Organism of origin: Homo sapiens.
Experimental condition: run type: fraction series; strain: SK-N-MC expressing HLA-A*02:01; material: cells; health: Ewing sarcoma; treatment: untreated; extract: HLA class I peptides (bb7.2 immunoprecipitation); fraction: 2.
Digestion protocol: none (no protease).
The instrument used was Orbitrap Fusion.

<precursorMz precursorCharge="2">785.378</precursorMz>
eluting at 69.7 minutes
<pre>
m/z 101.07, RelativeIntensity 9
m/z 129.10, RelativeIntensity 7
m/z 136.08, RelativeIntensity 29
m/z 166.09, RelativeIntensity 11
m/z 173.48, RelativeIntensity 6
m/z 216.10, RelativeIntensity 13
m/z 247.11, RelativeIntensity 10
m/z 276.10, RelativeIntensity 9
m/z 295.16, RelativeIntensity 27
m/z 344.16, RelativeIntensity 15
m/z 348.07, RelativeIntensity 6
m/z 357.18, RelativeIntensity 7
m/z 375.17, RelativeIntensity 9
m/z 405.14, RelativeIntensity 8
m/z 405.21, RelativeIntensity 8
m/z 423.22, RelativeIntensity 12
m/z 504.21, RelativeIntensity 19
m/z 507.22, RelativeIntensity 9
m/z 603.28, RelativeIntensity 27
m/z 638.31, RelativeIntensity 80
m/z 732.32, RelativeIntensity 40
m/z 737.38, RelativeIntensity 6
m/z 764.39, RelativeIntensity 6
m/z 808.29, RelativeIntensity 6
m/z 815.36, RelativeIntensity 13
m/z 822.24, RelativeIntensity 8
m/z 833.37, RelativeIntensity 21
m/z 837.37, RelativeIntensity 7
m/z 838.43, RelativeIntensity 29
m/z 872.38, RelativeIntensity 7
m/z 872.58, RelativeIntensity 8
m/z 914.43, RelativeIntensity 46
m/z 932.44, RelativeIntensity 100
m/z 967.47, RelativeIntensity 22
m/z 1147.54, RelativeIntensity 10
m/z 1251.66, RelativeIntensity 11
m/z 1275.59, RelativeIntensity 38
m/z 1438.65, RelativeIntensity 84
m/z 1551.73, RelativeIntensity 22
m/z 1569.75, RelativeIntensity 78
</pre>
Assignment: VM[+15.9949]QEVETVSQQYL
Certainty: high, 99%
Other candidates: none
Mods: oxidation on M2
Calculated mass: 1568.7392 Da
Matched intensity: 87%
Bonds covered: 10 of 12
Species: Homo sapiens
Order not shown by the fragments: V1-M2, S9-Q10
Peak assignments: 136.08 (Imm-Y), 216.10 (internal-SQ), 247.11 (b2), 276.10 (internal-M[+15.9949]Q), 295.16 (y2), 344.16 (internal-SQQ), 357.18 (internal-QEV), 375.17 (b3), 405.14 (internal-M[+15.9949]QE), 405.21 (y3-H2O), 423.22 (y3), 504.21 (b4), 507.22 (internal-SQQY), 603.28 (b5), 638.31 (y5), 732.32 (b6), 737.38 (y6), 815.36 (b7-H2O), 833.37 (b7), 838.43 (y7), 914.43 (b8-H2O), 932.44 (b8), 967.47 (y8), 1147.54 (b10), 1275.59 (b11), 1438.65 (b12), 1569.75 (p)